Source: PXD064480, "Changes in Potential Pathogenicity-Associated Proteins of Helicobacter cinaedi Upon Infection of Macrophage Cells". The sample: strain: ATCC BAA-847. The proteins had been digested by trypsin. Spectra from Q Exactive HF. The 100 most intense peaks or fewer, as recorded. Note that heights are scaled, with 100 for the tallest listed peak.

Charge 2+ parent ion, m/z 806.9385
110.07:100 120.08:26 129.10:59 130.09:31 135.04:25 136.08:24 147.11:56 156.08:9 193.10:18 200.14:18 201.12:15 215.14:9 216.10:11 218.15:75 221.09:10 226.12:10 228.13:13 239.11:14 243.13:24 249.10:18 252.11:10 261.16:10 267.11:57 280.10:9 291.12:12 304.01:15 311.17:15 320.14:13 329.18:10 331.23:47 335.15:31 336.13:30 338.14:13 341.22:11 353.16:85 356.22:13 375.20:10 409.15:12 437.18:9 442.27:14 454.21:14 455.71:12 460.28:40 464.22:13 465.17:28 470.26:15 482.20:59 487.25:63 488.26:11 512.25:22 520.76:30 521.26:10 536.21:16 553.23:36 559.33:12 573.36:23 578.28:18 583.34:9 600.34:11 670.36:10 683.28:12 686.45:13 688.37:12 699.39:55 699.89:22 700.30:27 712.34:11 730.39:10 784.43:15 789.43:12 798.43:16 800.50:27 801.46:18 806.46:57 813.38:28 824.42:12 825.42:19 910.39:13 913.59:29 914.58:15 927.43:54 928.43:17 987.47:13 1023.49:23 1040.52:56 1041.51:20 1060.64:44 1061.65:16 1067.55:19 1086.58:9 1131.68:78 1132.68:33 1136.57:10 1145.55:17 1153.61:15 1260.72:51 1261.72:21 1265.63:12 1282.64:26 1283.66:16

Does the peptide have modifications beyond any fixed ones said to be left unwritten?
No, none.

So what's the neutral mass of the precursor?
From (m/z − 1.00728) × 2 we get 1611.862 Da.

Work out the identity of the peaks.
147.11 → y1
218.15 → y2
331.23 → y3
460.28 → y4
573.36 → y5
686.45 → y6
1060.64 → y9
1131.68 → y10
1260.72 → y11
699.39 → y12²⁺
216.10 → b2
353.16 → b3
482.20 → b4
553.23 → b5
700.30 → b6
813.38 → b7
927.43 → b8
464.22 → b8²⁺
1040.52 → b9
520.76 → b9²⁺
1153.61 → b10
1282.64 → b11
129.10 → y1-H2O
130.09 → y1-NH3
200.14 → y2-H2O
201.12 → y2-NH3
442.27 → y4-H2O
335.15 → b3-H2O
336.13 → b3-NH3
465.17 → b4-NH3
536.21 → b5-NH3
683.28 → b6-NH3
455.71 → b8-NH3²⁺
1023.49 → b9-NH3
512.25 → b9-NH3²⁺
1136.57 → b10-NH3
454.21 → a4
798.43 → prec-NH3²⁺
215.14 → LE-CO internal
228.13 → LN internal
239.11 → HE-CO internal
243.13 → LE internal
249.10 → HE-H2O internal
252.11 → NH internal
261.16 → FL internal
267.11 → HE internal
320.14 → HEA-H2O internal
338.14 → HEA internal
356.22 → LLE internal
375.20 → FLN internal
470.26 → NLLE internal
110.07 → Imm-H
120.08 → Imm-F
521.26 → b9²⁺ iso1
699.89 → y12²⁺ iso1
928.43 → b8 iso1
1041.51 → b9 iso1
1061.65 → y9 iso1
1132.68 → y10 iso1
1261.72 → y11 iso1

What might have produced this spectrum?
TNHEAFLNLLEIAK, 0.99